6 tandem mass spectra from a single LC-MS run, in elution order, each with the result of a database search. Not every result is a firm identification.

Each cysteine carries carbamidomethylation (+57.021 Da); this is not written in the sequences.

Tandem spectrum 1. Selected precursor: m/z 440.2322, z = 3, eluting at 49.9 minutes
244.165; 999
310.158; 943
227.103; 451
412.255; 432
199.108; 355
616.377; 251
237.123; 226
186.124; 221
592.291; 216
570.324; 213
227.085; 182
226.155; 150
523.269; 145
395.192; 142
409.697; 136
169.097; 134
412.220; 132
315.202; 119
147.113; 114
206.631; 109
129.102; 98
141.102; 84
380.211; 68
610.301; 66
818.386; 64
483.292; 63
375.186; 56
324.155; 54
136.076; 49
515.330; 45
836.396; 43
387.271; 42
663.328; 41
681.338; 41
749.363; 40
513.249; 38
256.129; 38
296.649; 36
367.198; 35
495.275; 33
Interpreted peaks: y1 at 147.113, y2 at 244.165, y3 at 315.202, y4 at 412.255, y4++ at 206.631, y5 at 483.292, y6 at 570.324, b2 at 227.103, b3 at 324.155, b4 at 395.192, b5 at 749.363, b5++ at 375.186, b6 at 836.396, y1-H2O at 129.102, y2-H2O at 226.155, b6-H2O at 818.386, b6-H2O++ at 409.697, a2 at 199.108, a4 at 367.198, PA-CO internal at 141.102, PA internal at 169.097, SAP internal at 256.129, AK[Biotin]S internal at 513.249, PAK[Biotin] internal at 523.269, PAK[Biotin]S internal at 610.301, PAK[Biotin]SA internal at 681.338
Peptide call: PEPAK[Biotin]SAPAPK
P(correct): 90%
Lower-ranked matches: -

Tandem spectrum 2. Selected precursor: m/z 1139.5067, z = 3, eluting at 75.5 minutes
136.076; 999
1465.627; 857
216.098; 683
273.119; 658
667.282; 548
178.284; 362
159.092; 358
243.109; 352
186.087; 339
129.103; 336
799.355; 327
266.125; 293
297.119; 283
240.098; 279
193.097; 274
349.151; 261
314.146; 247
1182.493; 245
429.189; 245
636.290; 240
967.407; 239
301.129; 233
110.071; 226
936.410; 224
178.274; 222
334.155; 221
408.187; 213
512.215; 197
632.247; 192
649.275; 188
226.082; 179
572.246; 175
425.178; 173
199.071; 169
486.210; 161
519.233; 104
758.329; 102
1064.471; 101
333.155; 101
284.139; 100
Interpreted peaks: y5 at 667.282, y7 at 967.407, y9 at 1182.493, y11 at 1465.627, b2 at 216.098, b3 at 273.119, y4-H2O at 512.215, b2-NH3 at 199.071, QG internal at 186.087, NQ internal at 243.109, QH internal at 266.125, PW internal at 284.139, HY internal at 301.129, QQG internal at 314.146, GQF internal at 333.155, FW internal at 334.155, QGY internal at 349.151, NQW internal at 429.189, YHQG internal at 486.210, GQFW internal at 519.233, PWSQH internal at 636.290, PWSQHY internal at 799.355, immonium H at 110.071, immonium Y at 136.076, immonium W at 159.092
Peptide call: SQGYNQWQQGQFWGQKPWSQHYHQGYY
P(correct): 60%
Lower-ranked matches: -

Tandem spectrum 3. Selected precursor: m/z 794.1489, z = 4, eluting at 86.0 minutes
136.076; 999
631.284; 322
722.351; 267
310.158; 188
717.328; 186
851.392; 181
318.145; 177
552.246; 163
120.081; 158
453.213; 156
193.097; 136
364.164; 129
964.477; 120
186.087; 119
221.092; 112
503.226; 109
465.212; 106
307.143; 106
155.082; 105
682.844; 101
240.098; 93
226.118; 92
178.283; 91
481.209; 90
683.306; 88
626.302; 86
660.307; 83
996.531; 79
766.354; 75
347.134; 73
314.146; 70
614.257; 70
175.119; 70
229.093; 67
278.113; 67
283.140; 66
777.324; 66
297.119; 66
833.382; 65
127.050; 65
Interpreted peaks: y2 at 307.143, y3 at 364.164, y4 at 465.212, y5 at 552.246, y7 at 722.351, y8 at 851.392, y9 at 964.477, b9++ at 626.302, b10++ at 682.844, y3-NH3 at 347.134, y8-H2O at 833.382
Peptide call: SKHVMEGQK[Biotin]IITLDTATEIEGLSTGCK as its M+1 isotope
P(correct): 30%
Lower-ranked matches: SK[Biotin]HVMEGQKIITLDTATEIEGLSTGCK as its M+1 isotope (confidence 5%)

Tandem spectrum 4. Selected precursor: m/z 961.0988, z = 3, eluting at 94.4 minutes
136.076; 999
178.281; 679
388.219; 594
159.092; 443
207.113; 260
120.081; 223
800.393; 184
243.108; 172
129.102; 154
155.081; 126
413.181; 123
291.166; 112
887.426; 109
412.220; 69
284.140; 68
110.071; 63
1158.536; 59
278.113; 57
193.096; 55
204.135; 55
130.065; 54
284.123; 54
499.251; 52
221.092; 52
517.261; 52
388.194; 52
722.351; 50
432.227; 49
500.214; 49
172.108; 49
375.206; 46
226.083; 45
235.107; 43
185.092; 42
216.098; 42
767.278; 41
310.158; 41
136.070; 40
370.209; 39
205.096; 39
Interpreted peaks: y2 at 204.135, y3 at 291.166, y4 at 388.219, y5 at 517.261, y7 at 800.393, y8 at 887.426, y11 at 1158.536, b2 at 235.107, y1-H2O at 129.102, y4-H2O at 370.209, y5-H2O at 499.251, a2 at 207.113, PG internal at 155.081, SP internal at 185.092, NT internal at 216.098, YN internal at 278.113, PGE internal at 284.123, PW internal at 284.140, PGEK internal at 412.220, PWE internal at 413.181, SPWE internal at 500.214, PGEKYF internal at 722.351, immonium F at 120.081, immonium Y at 136.076, immonium W at 159.092
Peptide call: SFDPGEKYFYNTSWGDVSPWEPSGK as its M+1 isotope
P(correct): 90%
Lower-ranked matches: -

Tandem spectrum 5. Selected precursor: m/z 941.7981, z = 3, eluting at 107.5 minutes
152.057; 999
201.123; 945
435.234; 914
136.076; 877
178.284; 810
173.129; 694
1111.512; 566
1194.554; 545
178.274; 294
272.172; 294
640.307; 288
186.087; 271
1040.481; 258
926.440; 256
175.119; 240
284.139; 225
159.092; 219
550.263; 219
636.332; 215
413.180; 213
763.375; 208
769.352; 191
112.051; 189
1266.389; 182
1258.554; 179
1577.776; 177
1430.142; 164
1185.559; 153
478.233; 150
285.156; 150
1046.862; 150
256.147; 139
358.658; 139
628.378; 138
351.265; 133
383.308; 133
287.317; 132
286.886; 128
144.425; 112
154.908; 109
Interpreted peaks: y1 at 175.119, y2 at 272.172, y3 at 435.234, y4 at 550.263, y6 at 763.375, y7 at 926.440, y8 at 1040.481, y9 at 1111.512, y10 at 1258.554, b2 at 201.123, y10-CH4SO at 1194.554, y14-CH4SO at 1577.776, a2 at 173.129, GQ internal at 186.087, PW-CO internal at 256.147, PW internal at 284.139, VGQ internal at 285.156, PWE internal at 413.180, PWENL internal at 640.307, PWENLE internal at 769.352, immonium Y at 136.076, immonium W at 159.092
Peptide call: TVIPWENLEVGQVVM[Oxidation]ANYNVDYPR as its M+1 isotope
P(correct): 75%
Lower-ranked matches: TVIPWEN[Deamidated]LEVGQVVM[Oxidation]ANYNVDYPR (confidence 10%)

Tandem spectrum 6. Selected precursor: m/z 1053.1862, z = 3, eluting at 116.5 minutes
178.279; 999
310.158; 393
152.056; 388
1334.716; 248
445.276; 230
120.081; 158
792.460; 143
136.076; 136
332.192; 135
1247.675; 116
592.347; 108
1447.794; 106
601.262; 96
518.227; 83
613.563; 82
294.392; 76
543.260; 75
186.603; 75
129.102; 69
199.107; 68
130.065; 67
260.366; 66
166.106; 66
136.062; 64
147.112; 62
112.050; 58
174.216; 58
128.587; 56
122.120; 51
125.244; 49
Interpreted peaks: y1 at 147.112, y3 at 332.192, y4 at 445.276, y5 at 592.347, y7 at 792.460, y9 at 1247.675, y10 at 1334.716, y11 at 1447.794, y1-H2O at 129.102, PTDGF internal at 518.227, STK[Biotin] internal at 543.260, immonium F at 120.081
Peptide call: AASADSTTEGTPTDGFTVLSTK[Biotin]SLFLGQK as its M+1 isotope
P(correct): 40%
Lower-ranked matches: -

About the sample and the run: The sample is from Mus musculus. Protein digestion was performed with trypsin. MS/MS on LTQ Orbitrap, fragmentation by HCD.